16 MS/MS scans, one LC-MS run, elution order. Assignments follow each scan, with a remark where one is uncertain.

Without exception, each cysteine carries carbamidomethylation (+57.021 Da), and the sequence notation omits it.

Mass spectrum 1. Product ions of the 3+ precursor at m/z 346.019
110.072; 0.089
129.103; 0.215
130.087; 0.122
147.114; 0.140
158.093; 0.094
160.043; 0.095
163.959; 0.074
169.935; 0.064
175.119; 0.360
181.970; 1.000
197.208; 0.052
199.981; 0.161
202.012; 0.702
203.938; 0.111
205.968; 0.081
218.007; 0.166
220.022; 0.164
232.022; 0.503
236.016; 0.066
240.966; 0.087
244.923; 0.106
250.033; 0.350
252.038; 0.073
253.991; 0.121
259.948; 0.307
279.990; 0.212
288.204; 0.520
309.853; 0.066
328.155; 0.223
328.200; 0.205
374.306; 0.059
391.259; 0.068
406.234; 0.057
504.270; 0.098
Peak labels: none made
ID: no reliable match

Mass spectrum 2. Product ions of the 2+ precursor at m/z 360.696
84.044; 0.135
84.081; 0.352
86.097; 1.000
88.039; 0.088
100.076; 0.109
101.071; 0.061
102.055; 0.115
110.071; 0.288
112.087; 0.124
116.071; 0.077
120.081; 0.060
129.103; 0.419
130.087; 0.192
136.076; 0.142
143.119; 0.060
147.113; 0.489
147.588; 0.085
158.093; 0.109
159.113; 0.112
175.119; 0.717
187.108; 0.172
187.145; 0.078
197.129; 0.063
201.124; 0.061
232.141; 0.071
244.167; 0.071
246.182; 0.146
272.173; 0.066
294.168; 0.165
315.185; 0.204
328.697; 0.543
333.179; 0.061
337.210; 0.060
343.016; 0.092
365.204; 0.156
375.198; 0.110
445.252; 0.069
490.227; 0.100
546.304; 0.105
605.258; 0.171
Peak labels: none made
ID: none found

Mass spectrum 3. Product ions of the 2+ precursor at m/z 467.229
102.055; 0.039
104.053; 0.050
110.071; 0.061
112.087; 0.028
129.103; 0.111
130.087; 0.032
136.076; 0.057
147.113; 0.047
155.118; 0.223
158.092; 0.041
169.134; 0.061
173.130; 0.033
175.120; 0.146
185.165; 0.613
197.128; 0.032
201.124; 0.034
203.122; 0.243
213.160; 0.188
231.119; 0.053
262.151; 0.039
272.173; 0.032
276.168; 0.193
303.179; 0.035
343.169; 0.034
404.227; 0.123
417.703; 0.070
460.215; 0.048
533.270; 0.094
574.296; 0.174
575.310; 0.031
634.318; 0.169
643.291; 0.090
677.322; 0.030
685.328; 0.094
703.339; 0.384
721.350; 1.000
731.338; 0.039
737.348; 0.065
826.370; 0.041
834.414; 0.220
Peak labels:
ion	m/z
y6	703.339
a2	203.122
y5	574.296
y1	175.120
y6-H2O	685.328
b2	231.119
M immonium	104.053
y1-NH3	158.092
E immonium	102.055
y6-H2O²⁺	343.169
R-NH3 immonium	112.087
ID: VMEGEVNR
Probability correct: 0.65
Another precursor seems to contribute: VLSTETGAR [z=2] - b2 213.160, y3 303.179, y4 404.227, y5 533.270, y6 634.318, y7 721.350

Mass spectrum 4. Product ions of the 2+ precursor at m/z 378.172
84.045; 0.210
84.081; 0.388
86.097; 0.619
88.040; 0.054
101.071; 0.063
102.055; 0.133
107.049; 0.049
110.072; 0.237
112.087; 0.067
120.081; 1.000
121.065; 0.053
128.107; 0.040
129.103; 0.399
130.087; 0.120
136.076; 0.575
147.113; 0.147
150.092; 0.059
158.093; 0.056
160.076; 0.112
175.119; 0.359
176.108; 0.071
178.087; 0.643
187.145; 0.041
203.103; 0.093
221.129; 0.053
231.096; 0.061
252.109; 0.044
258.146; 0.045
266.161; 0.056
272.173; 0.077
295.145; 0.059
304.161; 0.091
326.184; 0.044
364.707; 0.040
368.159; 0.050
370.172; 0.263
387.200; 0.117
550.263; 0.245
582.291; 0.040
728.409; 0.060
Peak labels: none made
ID: no peptide assigned

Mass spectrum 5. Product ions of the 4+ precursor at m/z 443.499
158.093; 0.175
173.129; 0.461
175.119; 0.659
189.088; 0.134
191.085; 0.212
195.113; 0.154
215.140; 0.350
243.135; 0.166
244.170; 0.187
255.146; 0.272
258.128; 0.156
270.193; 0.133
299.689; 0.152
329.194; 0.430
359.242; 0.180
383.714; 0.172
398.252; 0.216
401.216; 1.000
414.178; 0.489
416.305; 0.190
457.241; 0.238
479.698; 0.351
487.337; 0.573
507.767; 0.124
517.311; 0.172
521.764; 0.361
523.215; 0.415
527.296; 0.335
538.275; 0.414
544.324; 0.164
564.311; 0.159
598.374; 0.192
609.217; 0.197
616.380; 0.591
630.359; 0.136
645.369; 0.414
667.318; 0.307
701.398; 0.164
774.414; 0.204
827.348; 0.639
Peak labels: none made
ID: none found

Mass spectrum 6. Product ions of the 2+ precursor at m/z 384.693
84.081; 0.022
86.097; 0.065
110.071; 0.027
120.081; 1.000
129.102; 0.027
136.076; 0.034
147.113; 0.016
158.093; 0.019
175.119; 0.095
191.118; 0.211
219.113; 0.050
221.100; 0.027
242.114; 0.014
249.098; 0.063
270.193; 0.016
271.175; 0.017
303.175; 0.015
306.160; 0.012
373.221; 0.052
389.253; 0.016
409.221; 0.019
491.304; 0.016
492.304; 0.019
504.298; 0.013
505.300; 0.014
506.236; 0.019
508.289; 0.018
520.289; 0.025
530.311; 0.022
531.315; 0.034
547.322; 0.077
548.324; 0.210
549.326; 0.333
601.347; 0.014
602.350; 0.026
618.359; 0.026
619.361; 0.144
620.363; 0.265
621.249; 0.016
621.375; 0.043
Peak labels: none made
ID: no confident match

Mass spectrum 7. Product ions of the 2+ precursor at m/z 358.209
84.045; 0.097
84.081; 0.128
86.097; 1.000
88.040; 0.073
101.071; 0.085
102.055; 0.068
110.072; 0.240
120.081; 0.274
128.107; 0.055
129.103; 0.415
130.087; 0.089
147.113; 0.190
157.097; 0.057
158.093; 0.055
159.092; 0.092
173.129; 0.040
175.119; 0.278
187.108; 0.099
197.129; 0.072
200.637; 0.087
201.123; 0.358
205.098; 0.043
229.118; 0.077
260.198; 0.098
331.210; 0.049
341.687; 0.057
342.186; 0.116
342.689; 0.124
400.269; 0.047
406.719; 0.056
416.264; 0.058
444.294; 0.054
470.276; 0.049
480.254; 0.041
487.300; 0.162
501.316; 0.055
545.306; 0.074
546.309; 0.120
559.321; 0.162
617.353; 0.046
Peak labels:
ion	m/z
L/I immonium	86.097
a2	129.103
y1	175.119
y5	559.321
D immonium	88.040
b2	157.097
y1-NH3	158.093
y4	444.294
y3	331.210
ID: GVDLVGR
Probability correct: 0.65

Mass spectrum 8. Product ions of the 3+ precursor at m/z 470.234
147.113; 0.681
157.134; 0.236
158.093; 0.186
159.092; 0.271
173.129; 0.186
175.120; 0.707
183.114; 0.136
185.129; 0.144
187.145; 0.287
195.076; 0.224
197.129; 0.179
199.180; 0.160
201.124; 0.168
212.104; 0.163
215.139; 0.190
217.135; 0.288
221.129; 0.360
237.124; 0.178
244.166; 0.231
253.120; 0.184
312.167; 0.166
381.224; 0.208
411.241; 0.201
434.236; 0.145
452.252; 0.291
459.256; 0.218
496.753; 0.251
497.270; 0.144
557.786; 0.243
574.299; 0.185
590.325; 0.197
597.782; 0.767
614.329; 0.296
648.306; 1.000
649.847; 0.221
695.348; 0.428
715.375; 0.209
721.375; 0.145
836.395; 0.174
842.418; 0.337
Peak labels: none made
ID: none found

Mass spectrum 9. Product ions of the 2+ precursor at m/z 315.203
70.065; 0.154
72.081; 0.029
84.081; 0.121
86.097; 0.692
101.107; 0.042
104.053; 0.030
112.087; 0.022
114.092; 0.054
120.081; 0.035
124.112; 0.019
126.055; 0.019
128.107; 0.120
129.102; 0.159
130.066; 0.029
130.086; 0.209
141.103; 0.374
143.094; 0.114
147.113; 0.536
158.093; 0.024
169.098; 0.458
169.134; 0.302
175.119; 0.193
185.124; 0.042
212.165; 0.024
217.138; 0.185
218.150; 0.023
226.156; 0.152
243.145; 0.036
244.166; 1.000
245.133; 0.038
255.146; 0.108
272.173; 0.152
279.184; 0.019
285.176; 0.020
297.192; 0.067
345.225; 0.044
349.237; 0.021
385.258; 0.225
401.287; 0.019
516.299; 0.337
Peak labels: none made
ID: no peptide assigned

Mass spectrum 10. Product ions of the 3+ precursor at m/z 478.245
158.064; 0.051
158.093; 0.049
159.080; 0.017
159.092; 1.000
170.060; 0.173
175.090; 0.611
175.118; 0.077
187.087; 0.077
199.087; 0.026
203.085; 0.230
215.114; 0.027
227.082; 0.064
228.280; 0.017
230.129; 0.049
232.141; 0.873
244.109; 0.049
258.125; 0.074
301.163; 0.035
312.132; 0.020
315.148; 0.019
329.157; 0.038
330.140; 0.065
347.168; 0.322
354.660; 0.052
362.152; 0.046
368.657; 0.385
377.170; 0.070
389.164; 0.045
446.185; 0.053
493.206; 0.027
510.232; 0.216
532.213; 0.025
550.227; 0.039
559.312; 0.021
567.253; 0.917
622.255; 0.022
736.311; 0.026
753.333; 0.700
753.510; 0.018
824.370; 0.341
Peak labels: none made
ID: unknown

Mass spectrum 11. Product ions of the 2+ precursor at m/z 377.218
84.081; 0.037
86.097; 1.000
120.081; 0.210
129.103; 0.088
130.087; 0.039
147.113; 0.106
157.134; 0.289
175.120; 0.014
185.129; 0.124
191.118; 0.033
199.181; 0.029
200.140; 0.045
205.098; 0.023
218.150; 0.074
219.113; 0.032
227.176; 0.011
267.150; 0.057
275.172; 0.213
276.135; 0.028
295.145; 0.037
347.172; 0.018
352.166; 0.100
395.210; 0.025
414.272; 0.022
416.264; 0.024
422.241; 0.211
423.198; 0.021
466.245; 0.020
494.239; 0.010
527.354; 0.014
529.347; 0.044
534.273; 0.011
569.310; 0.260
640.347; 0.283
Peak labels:
ion	m/z
L/I immonium	86.097
a2	157.134
y6	640.347
y5	569.310
y3	275.172
y4	422.241
F immonium	120.081
b2	185.129
y1	147.113
int. FFG	352.166
y1-H2O	129.103
y2	218.150
int. FF-CO	267.150
y2-H2O	200.140
y1-NH3	130.087
int. FF	295.145
K-NH3 immonium	84.081
int. AF-CO	191.118
int. AF	219.113
int. FGA	276.135
int. FG	205.098
ID: LAFFGAK
Probability correct: 0.98

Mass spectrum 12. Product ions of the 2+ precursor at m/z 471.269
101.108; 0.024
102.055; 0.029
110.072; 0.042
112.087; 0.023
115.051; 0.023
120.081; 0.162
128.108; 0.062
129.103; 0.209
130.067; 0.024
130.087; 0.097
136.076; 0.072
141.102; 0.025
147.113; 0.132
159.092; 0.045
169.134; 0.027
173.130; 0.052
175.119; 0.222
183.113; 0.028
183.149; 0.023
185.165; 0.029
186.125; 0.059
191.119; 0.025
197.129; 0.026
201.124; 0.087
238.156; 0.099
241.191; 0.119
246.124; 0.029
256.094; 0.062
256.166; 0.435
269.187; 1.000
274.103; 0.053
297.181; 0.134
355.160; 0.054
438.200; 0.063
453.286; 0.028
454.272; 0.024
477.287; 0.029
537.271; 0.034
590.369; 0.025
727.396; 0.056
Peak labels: none made
ID: not identified

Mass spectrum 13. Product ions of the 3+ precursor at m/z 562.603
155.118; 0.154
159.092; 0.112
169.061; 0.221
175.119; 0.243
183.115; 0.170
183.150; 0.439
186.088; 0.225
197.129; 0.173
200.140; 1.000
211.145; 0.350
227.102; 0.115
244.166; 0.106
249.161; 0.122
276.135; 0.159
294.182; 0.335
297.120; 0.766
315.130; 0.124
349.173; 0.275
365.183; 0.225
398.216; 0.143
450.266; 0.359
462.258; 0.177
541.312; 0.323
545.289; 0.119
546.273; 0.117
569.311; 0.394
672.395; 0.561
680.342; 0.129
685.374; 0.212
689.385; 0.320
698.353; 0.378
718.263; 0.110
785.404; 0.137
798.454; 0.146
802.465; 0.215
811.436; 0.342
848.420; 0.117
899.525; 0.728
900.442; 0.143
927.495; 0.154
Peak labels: none made
ID: unknown

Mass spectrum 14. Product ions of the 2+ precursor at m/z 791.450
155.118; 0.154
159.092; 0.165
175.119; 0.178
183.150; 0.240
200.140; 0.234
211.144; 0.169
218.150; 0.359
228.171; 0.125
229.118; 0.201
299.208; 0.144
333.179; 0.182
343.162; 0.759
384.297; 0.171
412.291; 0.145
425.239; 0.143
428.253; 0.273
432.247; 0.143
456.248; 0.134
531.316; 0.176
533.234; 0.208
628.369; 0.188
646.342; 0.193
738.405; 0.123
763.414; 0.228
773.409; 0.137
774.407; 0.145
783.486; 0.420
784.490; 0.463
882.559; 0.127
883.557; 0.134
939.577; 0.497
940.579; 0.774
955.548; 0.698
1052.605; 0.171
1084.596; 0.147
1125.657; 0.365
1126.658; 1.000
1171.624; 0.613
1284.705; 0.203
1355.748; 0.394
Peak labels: none made
ID: unassigned
Part of the spectrum fits: LDNIWGVGGGIRPVK [z=2] - b2 229.118, b3 343.162, b4 456.248, y8 783.486, y10 939.577, y11 1125.657

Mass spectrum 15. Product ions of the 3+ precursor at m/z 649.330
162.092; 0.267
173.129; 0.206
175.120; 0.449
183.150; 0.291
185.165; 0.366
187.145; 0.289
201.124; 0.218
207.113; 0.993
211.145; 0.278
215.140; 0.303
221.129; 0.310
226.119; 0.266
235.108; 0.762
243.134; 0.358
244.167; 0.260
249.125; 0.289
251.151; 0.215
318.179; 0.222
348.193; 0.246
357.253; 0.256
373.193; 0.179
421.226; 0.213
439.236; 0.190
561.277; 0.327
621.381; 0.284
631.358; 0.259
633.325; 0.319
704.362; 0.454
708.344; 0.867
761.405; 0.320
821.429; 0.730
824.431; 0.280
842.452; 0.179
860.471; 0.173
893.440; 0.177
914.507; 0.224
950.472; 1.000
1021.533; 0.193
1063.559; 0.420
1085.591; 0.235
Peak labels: none made
ID: none found

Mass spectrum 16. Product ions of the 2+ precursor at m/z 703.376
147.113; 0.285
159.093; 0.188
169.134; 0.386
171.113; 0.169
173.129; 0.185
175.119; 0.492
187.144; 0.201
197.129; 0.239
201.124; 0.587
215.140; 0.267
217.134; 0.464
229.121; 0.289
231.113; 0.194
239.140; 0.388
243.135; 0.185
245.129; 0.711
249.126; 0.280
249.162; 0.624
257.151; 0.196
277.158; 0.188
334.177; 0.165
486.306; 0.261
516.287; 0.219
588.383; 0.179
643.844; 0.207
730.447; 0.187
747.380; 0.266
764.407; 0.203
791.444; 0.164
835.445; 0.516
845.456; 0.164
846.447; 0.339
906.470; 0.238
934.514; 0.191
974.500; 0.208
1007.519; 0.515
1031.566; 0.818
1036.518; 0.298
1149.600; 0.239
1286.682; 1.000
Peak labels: none made
ID: no reliable match
Part of the spectrum fits: IYGEPFLPSKEDLMPLTR [z=3] - y1 175.119, b3 334.177, y4 486.306, y7 845.456, y8 974.500, y11 1286.682

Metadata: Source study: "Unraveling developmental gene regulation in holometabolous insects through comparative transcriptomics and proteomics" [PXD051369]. Source species: Bombyx mori. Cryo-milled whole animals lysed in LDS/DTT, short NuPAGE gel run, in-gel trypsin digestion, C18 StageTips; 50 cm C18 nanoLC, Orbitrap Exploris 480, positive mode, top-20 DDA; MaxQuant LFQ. Sample conditions: material: whole animal; time: pupa, day 3 post-pupation; stage: pupa. Proteins were digested with trypsin. For these measurements the instrument was Orbitrap Exploris 480 and fragmentation was done by HCD.